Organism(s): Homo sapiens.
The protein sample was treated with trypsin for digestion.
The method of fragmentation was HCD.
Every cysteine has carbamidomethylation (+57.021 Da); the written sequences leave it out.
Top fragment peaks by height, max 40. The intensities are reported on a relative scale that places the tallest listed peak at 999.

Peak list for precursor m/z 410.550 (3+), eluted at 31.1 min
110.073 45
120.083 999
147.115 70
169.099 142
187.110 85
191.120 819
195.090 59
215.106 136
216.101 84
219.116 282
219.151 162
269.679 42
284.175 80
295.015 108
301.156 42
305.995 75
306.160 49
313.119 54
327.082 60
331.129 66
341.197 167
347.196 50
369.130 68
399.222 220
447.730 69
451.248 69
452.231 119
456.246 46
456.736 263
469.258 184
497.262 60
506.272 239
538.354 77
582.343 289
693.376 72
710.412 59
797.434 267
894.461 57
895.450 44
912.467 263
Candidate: AFVN[Deamidated]SQIQGHK [confident]
Modifications: deamidation on N4; Elemental formula: C54H84N16O17; Intensity explained: 84%; Backbone bonds with an ion: 8 of 10; Organism: Homo sapiens; Residues the ladder does not order: A1-F2, S5-Q6
Annotated peaks:
110.073,imm(H)
120.083,imm(F)
147.115,y1
187.110,internal-VN[Deamidated]-CO
191.120,a2
195.090,internal-GH
215.106,internal-VN[Deamidated]
216.101,internal-SQ
219.116,b2
284.175,y2
313.119,internal-N[Deamidated]SQ-H2O
331.129,internal-N[Deamidated]SQ
341.197,y3
347.196,y6-NH3^2
399.222,y7^2
447.730,y8-H2O^2
451.248,y4-H2O
452.231,y4-NH3
456.736,y8^2
469.258,y4
497.262,y9-H2O^2
506.272,y9^2
582.343,y5
693.376,y6-NH3
797.434,y7
894.461,y8-H2O
912.467,y8